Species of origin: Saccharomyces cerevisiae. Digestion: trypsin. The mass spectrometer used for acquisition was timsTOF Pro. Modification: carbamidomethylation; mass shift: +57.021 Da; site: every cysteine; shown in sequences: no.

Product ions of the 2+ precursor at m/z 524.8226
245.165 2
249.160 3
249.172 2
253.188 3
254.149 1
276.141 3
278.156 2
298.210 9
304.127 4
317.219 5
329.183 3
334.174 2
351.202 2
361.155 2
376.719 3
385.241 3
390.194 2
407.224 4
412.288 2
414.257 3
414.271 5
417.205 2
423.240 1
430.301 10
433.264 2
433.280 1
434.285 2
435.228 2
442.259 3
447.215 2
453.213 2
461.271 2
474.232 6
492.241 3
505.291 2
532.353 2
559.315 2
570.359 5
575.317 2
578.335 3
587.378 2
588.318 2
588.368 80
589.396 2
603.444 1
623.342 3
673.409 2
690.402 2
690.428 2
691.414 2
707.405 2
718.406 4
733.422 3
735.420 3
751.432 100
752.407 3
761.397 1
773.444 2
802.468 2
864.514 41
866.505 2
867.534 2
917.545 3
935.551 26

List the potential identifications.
{"LALYGTLGLK": "99%"}

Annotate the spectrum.
mz,ion
298.21,b3+
317.22,y3+
329.18,GTLG internal
334.17,LYG internal
385.24,TLGL internal
412.29,y4-H2O+
430.30,y4+
433.28,a4+
461.27,b4+
570.36,y6-H2O+
588.37,y6+
733.42,y7-H2O+
751.43,y7+
864.51,y8+
917.55,y9-H2O+
935.55,y9+

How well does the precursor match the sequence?
Referenced to the computed m/z of 524.8237, the error is -2.1 ppm.

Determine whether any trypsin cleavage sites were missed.
No.